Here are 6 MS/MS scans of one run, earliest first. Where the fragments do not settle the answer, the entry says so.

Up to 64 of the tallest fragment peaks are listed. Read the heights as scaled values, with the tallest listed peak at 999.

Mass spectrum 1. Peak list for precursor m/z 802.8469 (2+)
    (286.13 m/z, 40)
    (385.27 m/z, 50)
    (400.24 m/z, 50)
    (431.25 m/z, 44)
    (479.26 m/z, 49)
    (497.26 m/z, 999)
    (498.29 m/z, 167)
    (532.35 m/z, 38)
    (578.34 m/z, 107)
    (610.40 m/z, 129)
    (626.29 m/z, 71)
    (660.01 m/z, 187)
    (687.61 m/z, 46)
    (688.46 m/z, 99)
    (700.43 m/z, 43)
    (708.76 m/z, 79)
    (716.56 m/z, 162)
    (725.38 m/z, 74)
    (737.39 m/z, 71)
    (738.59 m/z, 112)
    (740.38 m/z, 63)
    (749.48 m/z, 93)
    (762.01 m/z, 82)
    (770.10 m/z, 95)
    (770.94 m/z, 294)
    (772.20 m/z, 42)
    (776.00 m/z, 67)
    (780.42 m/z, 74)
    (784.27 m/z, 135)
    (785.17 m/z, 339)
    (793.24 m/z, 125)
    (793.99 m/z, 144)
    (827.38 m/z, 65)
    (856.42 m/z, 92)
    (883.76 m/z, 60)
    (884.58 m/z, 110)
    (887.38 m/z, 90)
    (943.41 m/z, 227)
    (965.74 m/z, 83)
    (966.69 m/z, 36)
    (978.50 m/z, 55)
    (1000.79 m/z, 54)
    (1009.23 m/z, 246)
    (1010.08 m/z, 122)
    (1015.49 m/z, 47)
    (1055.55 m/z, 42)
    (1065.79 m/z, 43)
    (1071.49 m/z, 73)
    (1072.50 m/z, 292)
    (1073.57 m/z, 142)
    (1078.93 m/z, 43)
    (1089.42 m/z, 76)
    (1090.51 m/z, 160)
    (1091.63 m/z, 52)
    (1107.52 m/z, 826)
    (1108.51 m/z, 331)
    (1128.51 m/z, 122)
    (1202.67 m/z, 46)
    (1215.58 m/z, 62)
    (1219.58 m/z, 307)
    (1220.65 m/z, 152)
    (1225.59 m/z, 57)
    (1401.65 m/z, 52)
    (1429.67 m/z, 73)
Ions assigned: 431.25 = y5; 578.34 = y6; 725.38 = y7; 856.42 = y8; 943.41 = y9; 1071.49 = y10; 1128.51 = y11; 1215.58 = y12; 708.76 = y15²⁺; 737.39 = y16²⁺; 749.48 = b9; 1401.65 = b15; 1009.23 = b11-H2O; 793.99 = precursor-H2O²⁺; 1010.08 = b11-H2O iso1
Assignment: MGGGSSGQSMM[Oxidation]FGGLGK, 80%; alternatively MGGGSSGQSM[Oxidation]MFGGLGK, 5%
The site of the modification is ambiguous.

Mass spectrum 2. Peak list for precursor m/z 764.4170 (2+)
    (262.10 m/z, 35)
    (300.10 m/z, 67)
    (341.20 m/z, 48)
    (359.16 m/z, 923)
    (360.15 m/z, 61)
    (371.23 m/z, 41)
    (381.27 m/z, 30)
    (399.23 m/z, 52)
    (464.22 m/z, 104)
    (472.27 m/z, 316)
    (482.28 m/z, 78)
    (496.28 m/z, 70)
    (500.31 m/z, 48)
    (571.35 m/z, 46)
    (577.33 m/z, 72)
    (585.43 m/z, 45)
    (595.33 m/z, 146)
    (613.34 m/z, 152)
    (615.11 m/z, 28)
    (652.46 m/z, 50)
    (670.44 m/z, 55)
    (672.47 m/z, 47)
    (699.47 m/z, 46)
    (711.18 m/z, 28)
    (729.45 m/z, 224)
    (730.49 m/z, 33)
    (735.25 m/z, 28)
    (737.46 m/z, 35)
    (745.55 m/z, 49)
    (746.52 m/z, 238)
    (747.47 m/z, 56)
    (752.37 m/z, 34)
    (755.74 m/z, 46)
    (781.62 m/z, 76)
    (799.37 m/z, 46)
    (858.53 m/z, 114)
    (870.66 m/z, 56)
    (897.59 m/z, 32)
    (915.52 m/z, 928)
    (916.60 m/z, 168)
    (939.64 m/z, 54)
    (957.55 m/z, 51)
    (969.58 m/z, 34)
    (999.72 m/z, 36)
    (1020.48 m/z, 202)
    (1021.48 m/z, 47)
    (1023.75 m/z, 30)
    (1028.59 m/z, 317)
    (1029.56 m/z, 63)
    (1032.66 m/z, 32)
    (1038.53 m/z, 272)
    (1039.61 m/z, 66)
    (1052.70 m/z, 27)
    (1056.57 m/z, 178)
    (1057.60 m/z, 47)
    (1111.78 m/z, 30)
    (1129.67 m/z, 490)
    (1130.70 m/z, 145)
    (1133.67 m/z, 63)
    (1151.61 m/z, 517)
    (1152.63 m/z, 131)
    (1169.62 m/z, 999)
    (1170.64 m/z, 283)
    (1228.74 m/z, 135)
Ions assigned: 262.10 = y2; 359.16 = y3; 472.27 = y4; 571.35 = y5; 672.47 = y6; 729.45 = y7; 858.53 = y8; 915.52 = y9; 1028.59 = y10; 1129.67 = y11; 1228.74 = y12; 300.10 = b3; 399.23 = b4; 500.31 = b5; 613.34 = b6; 670.44 = b7; 799.37 = b8; 957.55 = b10; 1056.57 = b11; 1169.62 = b12; 341.20 = y3-H2O; 897.59 = y9-H2O; 381.27 = b4-H2O; 482.28 = b5-H2O; 595.33 = b6-H2O; 652.46 = b7-H2O; 939.64 = b10-H2O; 1038.53 = b11-H2O; 1151.61 = b12-H2O; 371.23 = a4; 585.43 = a6; 360.15 = y3 iso1; 730.49 = y7 iso1; 916.60 = y9 iso1; 1029.56 = y10 iso1; 1039.61 = b11-H2O iso1; 1057.60 = b11 iso1; 1130.70 = y11 iso1; 1152.63 = b12-H2O iso1; 1170.64 = b12 iso1
Assignment: EGLVTLGEGTVIPDK, 99%
Elemental formula: C67H114N16O24

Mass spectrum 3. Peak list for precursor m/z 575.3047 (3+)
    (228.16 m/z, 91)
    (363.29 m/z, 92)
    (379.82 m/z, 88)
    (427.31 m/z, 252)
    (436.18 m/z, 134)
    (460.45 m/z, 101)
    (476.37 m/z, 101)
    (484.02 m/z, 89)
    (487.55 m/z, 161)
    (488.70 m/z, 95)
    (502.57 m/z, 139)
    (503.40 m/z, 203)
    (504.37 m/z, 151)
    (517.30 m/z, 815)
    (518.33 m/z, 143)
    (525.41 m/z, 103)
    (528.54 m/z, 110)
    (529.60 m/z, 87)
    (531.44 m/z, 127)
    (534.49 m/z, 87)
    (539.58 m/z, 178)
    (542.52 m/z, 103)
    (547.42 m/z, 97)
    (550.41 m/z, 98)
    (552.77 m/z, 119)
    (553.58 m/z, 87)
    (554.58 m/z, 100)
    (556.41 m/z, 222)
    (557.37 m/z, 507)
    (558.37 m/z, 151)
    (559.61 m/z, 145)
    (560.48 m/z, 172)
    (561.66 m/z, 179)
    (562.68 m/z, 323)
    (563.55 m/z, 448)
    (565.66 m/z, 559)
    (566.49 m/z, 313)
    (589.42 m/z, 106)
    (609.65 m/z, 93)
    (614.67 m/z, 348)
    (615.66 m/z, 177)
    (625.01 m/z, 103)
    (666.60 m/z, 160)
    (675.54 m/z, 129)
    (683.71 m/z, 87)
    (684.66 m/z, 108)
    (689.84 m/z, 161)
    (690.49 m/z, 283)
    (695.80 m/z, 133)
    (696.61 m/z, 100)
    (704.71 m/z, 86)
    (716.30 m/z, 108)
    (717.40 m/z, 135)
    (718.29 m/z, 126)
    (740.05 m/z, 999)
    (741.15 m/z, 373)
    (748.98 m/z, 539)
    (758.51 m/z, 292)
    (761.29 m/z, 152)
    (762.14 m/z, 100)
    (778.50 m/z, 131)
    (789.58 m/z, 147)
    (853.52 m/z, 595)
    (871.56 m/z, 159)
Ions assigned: 589.42 = y6; 690.49 = y7; 853.52 = y8; 484.02 = y9²⁺; 625.01 = y12²⁺; 675.54 = y13²⁺; 748.98 = y14²⁺; 228.16 = b2; 476.37 = b4; 758.51 = b7; 871.56 = b8; 704.71 = b13²⁺; 789.58 = b15²⁺; 427.31 = y8²⁺ or b8-H2O²⁺
Assignment: NLFTPNAIYTNASGLK, 90%
Elemental formula: C78H122N20O24

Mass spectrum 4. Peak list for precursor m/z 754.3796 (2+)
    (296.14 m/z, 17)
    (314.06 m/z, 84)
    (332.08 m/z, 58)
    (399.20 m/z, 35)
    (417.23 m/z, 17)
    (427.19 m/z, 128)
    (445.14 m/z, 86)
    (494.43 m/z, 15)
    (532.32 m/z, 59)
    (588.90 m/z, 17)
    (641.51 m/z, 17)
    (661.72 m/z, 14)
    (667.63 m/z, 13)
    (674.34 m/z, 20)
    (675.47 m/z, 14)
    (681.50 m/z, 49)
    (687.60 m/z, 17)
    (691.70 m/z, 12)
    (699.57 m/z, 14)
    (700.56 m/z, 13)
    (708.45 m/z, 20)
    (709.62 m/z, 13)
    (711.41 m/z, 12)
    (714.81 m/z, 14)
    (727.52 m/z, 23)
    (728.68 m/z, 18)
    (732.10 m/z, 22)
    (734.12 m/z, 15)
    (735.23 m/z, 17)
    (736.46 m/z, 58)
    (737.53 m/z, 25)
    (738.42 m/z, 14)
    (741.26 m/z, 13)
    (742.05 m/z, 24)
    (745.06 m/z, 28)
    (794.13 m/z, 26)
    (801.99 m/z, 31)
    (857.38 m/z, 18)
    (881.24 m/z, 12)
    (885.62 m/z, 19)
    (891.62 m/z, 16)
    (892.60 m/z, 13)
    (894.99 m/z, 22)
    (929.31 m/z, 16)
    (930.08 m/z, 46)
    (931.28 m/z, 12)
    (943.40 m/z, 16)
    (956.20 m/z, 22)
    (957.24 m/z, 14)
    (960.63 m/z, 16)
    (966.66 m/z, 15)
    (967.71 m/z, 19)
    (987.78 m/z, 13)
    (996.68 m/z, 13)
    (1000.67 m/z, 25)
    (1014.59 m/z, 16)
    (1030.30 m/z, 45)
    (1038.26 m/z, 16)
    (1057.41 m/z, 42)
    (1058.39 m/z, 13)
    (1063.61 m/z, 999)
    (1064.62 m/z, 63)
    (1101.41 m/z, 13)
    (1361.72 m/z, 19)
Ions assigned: 708.45 = y6; 1063.61 = y9; 532.32 = y9²⁺; 332.08 = b3; 445.14 = b4; 314.06 = b3-H2O; 427.19 = b4-H2O; 1064.62 = y9 iso1
Assignment: DDTIPEETLSFIK, 99%
Elemental formula: C67H106N14O25

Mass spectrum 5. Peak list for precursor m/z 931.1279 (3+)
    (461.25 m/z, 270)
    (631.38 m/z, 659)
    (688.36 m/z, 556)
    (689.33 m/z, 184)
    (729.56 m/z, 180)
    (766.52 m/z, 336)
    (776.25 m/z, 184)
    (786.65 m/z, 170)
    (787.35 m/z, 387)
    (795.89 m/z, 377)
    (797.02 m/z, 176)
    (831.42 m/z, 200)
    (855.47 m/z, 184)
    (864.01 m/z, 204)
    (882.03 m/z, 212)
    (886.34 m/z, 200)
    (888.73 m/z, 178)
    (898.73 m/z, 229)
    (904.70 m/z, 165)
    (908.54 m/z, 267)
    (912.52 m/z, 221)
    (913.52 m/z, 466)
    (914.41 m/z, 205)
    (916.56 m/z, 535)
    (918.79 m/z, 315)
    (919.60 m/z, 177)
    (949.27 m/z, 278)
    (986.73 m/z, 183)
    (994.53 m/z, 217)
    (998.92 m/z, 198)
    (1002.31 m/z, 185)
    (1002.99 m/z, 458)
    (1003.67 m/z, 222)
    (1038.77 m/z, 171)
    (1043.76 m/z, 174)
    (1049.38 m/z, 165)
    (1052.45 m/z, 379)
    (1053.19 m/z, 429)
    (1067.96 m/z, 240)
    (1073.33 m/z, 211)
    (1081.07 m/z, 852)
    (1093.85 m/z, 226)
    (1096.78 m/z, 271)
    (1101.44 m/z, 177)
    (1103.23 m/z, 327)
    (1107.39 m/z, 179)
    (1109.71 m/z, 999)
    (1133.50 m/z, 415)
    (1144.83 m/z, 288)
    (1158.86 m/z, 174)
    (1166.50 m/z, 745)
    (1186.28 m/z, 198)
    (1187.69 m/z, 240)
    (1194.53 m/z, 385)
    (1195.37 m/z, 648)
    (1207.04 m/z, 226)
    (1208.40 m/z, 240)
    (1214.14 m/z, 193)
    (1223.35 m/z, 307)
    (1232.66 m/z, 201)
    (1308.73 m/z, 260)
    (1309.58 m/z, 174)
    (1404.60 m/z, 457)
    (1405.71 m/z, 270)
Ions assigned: 631.38 = y7; 688.36 = y8; 787.35 = y9; 916.56 = y10; 1208.40 = b11; 1404.60 = b13; 795.89 = b14²⁺; 831.42 = b15²⁺; 882.03 = b16²⁺; 1002.99 = b18²⁺; 1081.07 = b20²⁺; 1194.53 = b23²⁺; 1223.35 = b24²⁺; 1214.14 = b24-H2O²⁺; 461.25 = y5 or b4; 1052.45 = b19²⁺ or y21²⁺; 1166.50 = b22²⁺ or y23²⁺; 1405.71 = b13 iso1
Assignment: IPSYNNLFSGDPVWATLEVGGLGGDGR, 90%
Elemental formula: C125H187N33O40

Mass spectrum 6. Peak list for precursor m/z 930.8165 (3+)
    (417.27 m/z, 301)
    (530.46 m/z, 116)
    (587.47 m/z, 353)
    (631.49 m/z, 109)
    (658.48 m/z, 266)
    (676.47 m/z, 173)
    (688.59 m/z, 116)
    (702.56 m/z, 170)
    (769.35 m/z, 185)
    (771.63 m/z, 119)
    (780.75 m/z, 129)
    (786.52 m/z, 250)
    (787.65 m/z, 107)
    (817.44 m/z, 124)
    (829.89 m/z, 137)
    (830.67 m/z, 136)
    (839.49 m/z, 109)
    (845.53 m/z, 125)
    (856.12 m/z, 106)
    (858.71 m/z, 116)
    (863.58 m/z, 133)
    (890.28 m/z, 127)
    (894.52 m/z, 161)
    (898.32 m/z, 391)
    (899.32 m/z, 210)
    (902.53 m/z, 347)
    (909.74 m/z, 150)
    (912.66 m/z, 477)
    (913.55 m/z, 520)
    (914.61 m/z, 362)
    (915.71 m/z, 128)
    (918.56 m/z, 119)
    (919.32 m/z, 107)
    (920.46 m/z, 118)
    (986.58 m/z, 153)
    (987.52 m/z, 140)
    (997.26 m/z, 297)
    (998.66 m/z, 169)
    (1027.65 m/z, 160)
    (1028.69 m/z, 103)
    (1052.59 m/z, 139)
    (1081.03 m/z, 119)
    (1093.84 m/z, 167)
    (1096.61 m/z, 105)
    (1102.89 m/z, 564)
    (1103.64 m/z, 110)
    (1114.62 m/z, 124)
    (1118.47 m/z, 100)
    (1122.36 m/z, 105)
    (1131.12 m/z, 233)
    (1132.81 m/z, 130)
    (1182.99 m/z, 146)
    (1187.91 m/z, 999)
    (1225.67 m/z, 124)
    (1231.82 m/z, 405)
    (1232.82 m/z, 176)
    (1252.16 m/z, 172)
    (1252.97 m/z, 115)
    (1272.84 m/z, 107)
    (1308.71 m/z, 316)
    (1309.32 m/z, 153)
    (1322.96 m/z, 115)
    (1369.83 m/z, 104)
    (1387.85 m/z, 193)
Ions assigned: 417.27 = y3; 530.46 = y4; 587.47 = y5; 658.48 = y6; 786.52 = y7; 914.61 = y8; 1027.65 = y9; 1231.82 = y11; 702.56 = y13²⁺; 894.52 = y17²⁺; 1118.47 = y21²⁺; 1182.99 = y22²⁺; 1387.85 = b13; 1102.89 = b21²⁺; 1131.12 = b22²⁺; 1187.91 = b23²⁺; 1252.16 = b24²⁺; 1308.71 = b25²⁺; 986.58 = b9-NH3; 1114.62 = b10-H2O; 1369.83 = b13-H2O; 1093.84 = b21-H2O²⁺; 1122.36 = b22-H2O²⁺; 918.56 = a8; 771.63 = b15-H2O²⁺ or y15-H2O²⁺; 780.75 = y15²⁺ or b15²⁺; 787.65 = y7 iso1; 915.71 = y8 iso1; 1028.69 = y9 iso1; 1232.82 = y11 iso1
Assignment: TVLIENEFGEVGVDGGFLQQAGIEIR, 98%
Elemental formula: C124H196N32O41

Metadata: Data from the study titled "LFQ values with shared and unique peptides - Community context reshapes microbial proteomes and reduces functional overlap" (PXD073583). The sample: medium: YCFA medium. Digestion protease: trypsin. Fragmented using CID. Expect fragment mass errors of up to 0.5 m/z.